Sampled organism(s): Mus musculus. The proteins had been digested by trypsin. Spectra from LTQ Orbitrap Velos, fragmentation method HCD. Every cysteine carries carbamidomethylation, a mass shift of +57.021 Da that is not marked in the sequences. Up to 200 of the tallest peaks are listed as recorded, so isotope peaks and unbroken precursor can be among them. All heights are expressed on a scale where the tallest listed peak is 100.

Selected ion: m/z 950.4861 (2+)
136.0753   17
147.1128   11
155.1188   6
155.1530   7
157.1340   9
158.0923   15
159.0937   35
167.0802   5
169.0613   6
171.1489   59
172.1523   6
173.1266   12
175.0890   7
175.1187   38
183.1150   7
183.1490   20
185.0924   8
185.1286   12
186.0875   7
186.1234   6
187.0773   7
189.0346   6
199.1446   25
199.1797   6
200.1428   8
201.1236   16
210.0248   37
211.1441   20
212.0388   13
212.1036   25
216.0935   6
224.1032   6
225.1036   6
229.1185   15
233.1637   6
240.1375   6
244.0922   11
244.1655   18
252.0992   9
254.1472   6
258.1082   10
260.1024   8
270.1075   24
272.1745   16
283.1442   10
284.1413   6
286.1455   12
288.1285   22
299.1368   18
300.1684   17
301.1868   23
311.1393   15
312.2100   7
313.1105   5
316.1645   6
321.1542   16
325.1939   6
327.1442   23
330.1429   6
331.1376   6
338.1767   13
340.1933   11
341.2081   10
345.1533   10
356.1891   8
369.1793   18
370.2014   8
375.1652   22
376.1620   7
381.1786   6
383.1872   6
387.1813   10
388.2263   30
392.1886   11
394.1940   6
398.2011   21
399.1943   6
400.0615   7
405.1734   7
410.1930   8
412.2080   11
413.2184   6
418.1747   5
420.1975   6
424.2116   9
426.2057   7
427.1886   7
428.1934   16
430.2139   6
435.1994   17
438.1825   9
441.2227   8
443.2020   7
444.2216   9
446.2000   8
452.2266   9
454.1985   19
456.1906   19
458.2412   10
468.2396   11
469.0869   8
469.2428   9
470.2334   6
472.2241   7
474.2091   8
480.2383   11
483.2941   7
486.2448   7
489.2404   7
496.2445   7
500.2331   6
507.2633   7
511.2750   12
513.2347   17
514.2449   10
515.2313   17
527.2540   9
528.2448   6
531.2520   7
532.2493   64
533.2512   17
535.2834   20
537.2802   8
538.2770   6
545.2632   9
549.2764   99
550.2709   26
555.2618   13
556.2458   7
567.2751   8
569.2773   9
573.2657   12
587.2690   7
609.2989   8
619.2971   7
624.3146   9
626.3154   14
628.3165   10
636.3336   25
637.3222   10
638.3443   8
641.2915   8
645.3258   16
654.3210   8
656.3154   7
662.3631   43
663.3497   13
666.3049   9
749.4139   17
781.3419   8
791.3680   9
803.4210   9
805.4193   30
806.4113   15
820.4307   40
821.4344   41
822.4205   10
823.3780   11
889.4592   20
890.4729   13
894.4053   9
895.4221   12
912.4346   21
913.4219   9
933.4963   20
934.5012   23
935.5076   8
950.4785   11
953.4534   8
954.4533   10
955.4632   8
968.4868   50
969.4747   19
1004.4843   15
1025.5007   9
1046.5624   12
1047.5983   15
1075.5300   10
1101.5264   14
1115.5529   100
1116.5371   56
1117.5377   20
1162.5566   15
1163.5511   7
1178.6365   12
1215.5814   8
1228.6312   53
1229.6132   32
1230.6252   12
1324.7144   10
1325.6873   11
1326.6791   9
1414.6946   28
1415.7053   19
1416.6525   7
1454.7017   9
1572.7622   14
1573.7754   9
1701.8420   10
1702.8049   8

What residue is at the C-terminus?
It is arginine (R).

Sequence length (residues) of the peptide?
Residue count: 15.

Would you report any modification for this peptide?
Yes, modified as follows: methylation on E10.

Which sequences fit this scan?
1. VVEGTWIFYE[Methyl]LPNYR (prob. 90%)

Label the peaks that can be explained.
175.1187: y1
338.1767: y2
452.2266: y3
549.2764: y4
662.3631: y5
805.4193: y6
968.4868: y7
1115.5529: y8
1228.6312: y9
1414.6946: y10
1572.7622: y12
1701.8420: y13
199.1446: b2
158.0923: y1-NH3
321.1542: y2-NH3
435.1994: y3-NH3
532.2493: y4-NH3
645.3258: y5-NH3
468.2396: b5-H2O
654.3210: b6-H2O
171.1489: a2
950.4785: prec++
327.1442: internal GTW-H2O
345.1533: internal GTW
375.1652: internal PNY
454.1985: internal FYE[Methyl]
458.2412: internal GTWI
136.0753: immonium Y
159.0937: immonium W
172.1523: a2 isotope
533.2512: y4-NH3 isotope
1415.7053: y10 isotope
1573.7754: y12 isotope